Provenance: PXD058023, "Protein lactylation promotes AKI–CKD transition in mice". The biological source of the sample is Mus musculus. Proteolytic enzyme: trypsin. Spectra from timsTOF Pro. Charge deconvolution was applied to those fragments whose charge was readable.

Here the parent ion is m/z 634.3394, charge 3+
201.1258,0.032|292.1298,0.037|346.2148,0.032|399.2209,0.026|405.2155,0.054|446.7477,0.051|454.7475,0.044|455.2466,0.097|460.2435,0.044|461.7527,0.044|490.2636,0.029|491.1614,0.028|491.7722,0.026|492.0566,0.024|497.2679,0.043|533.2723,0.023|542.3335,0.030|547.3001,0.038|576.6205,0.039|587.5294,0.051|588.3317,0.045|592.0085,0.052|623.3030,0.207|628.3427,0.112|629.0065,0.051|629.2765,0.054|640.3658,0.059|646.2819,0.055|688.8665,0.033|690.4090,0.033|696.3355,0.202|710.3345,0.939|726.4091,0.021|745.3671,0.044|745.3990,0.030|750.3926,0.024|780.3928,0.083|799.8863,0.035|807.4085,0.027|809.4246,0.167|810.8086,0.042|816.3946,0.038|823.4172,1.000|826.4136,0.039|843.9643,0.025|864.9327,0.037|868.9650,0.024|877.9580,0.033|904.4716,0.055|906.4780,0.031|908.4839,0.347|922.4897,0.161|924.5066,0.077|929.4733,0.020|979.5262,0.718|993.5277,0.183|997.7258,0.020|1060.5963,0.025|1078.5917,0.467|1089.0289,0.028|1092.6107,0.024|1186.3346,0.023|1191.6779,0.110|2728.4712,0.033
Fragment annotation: y4 = 460.2435, y5 +Y = 623.3030, y6 +S = 710.3345, y7 +L = 823.4172, y8 +V = 922.4897, y8^2+ = 461.7527, y9 +A = 993.5277, y9^2+ = 497.2679, y10 +V = 1092.6107, b3 +KEF = 405.2155, b4 +Q = 533.2723, b5 +Y = 696.3355, b6 +L = 809.4246, b7 +V = 908.4839, b7^2+ = 454.7475, b8 +A = 979.5262, b8^2+ = 490.2636, b9 +V = 1078.5917, b10 +L = 1191.6779, b15^2+ = 877.9580, y8-H2O = 904.4716, b9-H2O = 1060.5963, precursor-H2O^3+ = 628.3427, internal LS = 201.1258, internal QY = 292.1298
Best candidate: KEFQYLVAVLSYDPTK, very strong
Precursor error: -1.0 ppm
Share of listed intensity explained: 77%
Bonds covered: 11 of 15
Order not shown by the fragments: K1-F3, D13-T15